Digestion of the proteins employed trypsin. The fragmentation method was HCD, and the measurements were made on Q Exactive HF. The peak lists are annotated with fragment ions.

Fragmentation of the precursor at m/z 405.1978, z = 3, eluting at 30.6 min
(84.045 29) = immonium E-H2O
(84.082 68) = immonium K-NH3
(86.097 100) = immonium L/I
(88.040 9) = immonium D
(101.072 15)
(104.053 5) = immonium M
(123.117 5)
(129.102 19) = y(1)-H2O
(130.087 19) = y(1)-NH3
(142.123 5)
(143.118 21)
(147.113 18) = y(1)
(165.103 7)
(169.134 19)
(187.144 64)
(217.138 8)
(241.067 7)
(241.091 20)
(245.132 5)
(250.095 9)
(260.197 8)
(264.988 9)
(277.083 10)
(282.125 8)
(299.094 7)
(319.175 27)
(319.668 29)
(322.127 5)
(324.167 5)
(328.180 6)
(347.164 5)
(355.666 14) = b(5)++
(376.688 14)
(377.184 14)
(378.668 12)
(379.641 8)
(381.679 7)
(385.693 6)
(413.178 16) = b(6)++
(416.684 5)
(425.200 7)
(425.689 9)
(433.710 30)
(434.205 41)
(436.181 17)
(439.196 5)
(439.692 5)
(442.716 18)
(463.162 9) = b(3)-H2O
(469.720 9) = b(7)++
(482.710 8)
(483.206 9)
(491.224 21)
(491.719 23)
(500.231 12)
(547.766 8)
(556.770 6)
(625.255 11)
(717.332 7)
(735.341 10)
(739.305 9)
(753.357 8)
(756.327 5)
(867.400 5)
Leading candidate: E[Carbamidomethyl]MYKTDLEK
ID confidence: unlikely
Not ruled out: EMYKTD[Carbamidomethyl]LEK (unlikely); VDFYNADELK (unlikely)